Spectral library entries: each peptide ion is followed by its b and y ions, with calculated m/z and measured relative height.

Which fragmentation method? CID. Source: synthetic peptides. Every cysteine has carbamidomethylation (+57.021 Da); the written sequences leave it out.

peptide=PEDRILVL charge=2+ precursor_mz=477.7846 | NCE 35
peak 231.170 / 8 y2
peak 342.130 / 1 b3
peak 362.703 / 8 b6++
peak 412.237 / 100 b7++
peak 611.315 / 2 b5
peak 724.399 / 33 b6
peak 823.467 / 33 b7

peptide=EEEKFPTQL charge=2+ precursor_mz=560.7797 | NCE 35
peak 258.619 / 4 b4++
peak 259.092 / 4 b2
peak 260.160 / 12 y2
peak 361.208 / 8 y3
peak 388.135 / 2 b3
peak 431.737 / 4 y7++
peak 458.261 / 100 y4
peak 495.232 / 20 b8++
peak 496.258 / 11 y8++
peak 516.230 / 5 b4
peak 605.329 / 66 y5
peak 663.298 / 10 b5
peak 733.424 / 19 y6
peak 861.399 / 7 b7
peak 862.467 / 15 y7
peak 989.457 / 2 b8

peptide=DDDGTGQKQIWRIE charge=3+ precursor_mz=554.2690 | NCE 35
peak 231.061 / 14 b2
peak 261.145 / 2 y2
peak 302.166 / 4 y4++
peak 346.088 / 9 b3
peak 358.708 / 9 y5++
peak 403.110 / 3 b4
peak 409.170 / 4 b8++
peak 417.246 / 17 y3
peak 422.737 / 4 y6++
peak 473.199 / 28 b9++
peak 486.785 / 7 y7++
peak 504.157 / 16 b5
peak 529.741 / 64 b10++
peak 561.179 / 1 b6
peak 579.325 / 36 y9++
peak 603.325 / 100 y4
peak 622.781 / 10 b11++
peak 629.849 / 22 y10++
peak 658.359 / 36 y11++
peak 689.237 / 7 b7
peak 700.831 / 13 b12++
peak 715.873 / 65 y12++
peak 716.409 / 99 y5
peak 757.373 / 13 b13++
peak 773.386 / 6 y13++
peak 817.332 / 4 b8
peak 844.468 / 6 y6
peak 945.391 / 13 b9
peak 1058.475 / 2 b10

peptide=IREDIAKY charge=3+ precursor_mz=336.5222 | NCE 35
peak 135.600 / 2 b2++
peak 182.081 / 3 y1
peak 191.110 / 3 y3++
peak 200.121 / 8 b3++
peak 247.652 / 7 y4++
peak 257.635 / 25 b4++
peak 270.192 / 6 b2
peak 305.166 / 3 y5++
peak 310.176 / 8 y2
peak 314.177 / 17 b5++
peak 369.687 / 2 y6++
peak 381.213 / 100 y3
peak 399.235 / 2 b3
peak 413.743 / 1 b7++
peak 447.738 / 24 y7++
peak 494.297 / 8 y4
peak 514.262 / 44 b4
peak 627.346 / 2 b5

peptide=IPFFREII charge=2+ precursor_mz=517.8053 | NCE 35
peak 211.144 / 6 b2
peak 245.186 / 2 y2
peak 358.213 / 2 b3
peak 395.716 / 9 b6++
peak 412.737 / 9 y6++
peak 452.258 / 21 b7++
peak 461.263 / 100 y7++
peak 530.330 / 3 y4
peak 677.398 / 6 y5
peak 790.425 / 4 b6
peak 824.466 / 17 y6
peak 903.509 / 4 b7
peak 921.519 / 9 y7

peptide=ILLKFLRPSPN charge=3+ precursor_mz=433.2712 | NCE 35
peak 133.061 / 1 y1
peak 227.175 / 13 b2
peak 230.114 / 5 y2
peak 414.198 / 6 y4
peak 442.808 / 17 b7++
peak 468.354 / 5 b4
peak 479.777 / 2 y8++
peak 491.334 / 2 b8++
peak 534.850 / 44 b9++
peak 536.319 / 100 y9++
peak 570.299 / 1 y5
peak 583.376 / 20 b10++
peak 592.861 / 20 y10++

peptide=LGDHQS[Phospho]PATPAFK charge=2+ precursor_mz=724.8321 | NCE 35
peak 294.181 / 15 y2
peak 317.682 / 1 y6++
peak 359.631 / 1 b6++
peak 365.218 / 3 y3
peak 366.208 / 2 y7++
peak 408.158 / 3 b7++
peak 423.199 / 9 b4
peak 443.676 / 3 b8++
peak 449.707 / 2 y8++
peak 462.271 / 100 y4
peak 494.200 / 1 b9++
peak 513.736 / 2 y9++
peak 542.727 / 4 b10++
peak 551.257 / 15 b5
peak 563.319 / 12 y5
peak 578.245 / 7 b11++
peak 582.266 / 35 y10++
peak 634.356 / 4 y6
peak 639.779 / 8 y11++
peak 651.779 / 9 b12++
peak 668.290 / 6 y12++
peak 731.409 / 30 y7
peak 815.308 / 2 b7
peak 886.345 / 11 b8
peak 898.407 / 4 y8
peak 987.393 / 20 b9
peak 1155.483 / 3 b11
peak 1302.551 / 6 b12

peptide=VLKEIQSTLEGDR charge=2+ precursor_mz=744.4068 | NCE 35
peak 341.255 / 5 b3
peak 347.167 / 13 y3
peak 453.220 / 2 y8++
peak 470.297 / 32 b4
peak 476.210 / 14 y4
peak 583.381 / 26 b5
peak 589.294 / 11 y5
peak 638.331 / 100 y11++
peak 657.351 / 2 b12++
peak 690.342 / 18 y6
peak 694.873 / 22 y12++
peak 711.440 / 21 b6
peak 777.374 / 57 y7
peak 798.472 / 6 b7
peak 899.520 / 6 b8
peak 905.432 / 72 y8
peak 1012.604 / 8 b9
peak 1018.516 / 75 y9
peak 1141.646 / 14 b10
peak 1147.559 / 76 y10
peak 1275.654 / 13 y11
peak 1313.695 / 13 b12

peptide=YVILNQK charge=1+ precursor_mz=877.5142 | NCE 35
peak 263.139 / 14 b2
peak 275.171 / 6 y2
peak 376.223 / 36 b3
peak 389.214 / 66 y3
peak 489.307 / 14 b4
peak 502.298 / 93 y4
peak 603.350 / 24 b5
peak 615.382 / 100 y5
peak 714.451 / 33 y6
peak 731.409 / 40 b6

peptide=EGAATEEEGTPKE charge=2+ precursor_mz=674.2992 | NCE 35
peak 258.108 / 7 b3
peak 276.155 / 6 y2
peak 329.146 / 7 b4
peak 373.208 / 100 y3
peak 395.185 / 1 y7++
peak 430.193 / 5 b5
peak 474.256 / 18 y4
peak 510.230 / 3 y9++
peak 531.277 / 19 y5
peak 545.749 / 3 y10++
peak 559.236 / 7 b6
peak 581.267 / 2 y11++
peak 600.773 / 6 b12++
peak 609.778 / 2 y12++
peak 660.320 / 10 y6
peak 688.278 / 5 b7
peak 789.362 / 27 y7
peak 817.321 / 13 b8
peak 874.342 / 12 b9
peak 918.405 / 29 y8
peak 975.390 / 84 b10
peak 1019.453 / 53 y9
peak 1072.443 / 4 b11
peak 1090.490 / 7 y10
peak 1200.538 / 2 b12

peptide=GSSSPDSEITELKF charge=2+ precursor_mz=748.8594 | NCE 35
peak 232.093 / 11 b3
peak 294.181 / 55 y2
peak 319.125 / 7 b4
peak 407.265 / 34 y3
peak 416.178 / 8 b5
peak 483.761 / 3 y8++
peak 531.205 / 13 b6
peak 536.308 / 15 y4
peak 541.274 / 2 y9++
peak 589.801 / 100 y10++
peak 618.237 / 16 b7
peak 633.317 / 51 y11++
peak 637.356 / 55 y5
peak 666.320 / 21 b13++
peak 676.833 / 16 y12++
peak 860.363 / 37 b9
peak 879.482 / 15 y7
peak 961.411 / 5 b10
peak 966.514 / 2 y8
peak 1081.541 / 5 y9
peak 1090.453 / 21 b11
peak 1178.594 / 97 y10
peak 1203.538 / 70 b12
peak 1265.626 / 6 y11

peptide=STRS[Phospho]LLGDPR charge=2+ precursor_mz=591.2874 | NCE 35
peak 175.119 / 3 y1
peak 272.172 / 100 y2
peak 419.197 / 1 y7++
peak 444.220 / 1 y4
peak 497.247 / 4 y8++
peak 512.186 / 1 b4
peak 547.771 / 2 y9++
peak 557.304 / 1 y5
peak 738.355 / 2 b6
peak 795.376 / 1 b7
peak 910.403 / 97 b8

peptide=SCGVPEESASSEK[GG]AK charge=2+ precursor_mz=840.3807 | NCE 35
peak 248.070 / 2 b2
peak 305.091 / 10 b3
peak 404.160 / 15 b4
peak 460.288 / 2 y3
peak 589.330 / 2 y4
peak 630.255 / 4 b6
peak 638.804 / 32 y11++
peak 676.362 / 3 y5
peak 688.339 / 3 y12++
peak 716.849 / 6 y13++
peak 759.298 / 2 b7
peak 763.394 / 5 y6
peak 917.367 / 2 b9
peak 921.464 / 7 y8
peak 1050.506 / 4 y9
peak 1179.549 / 1 y10
peak 1276.602 / 100 y11
peak 1432.691 / 2 y13
peak 1462.611 / 1 b13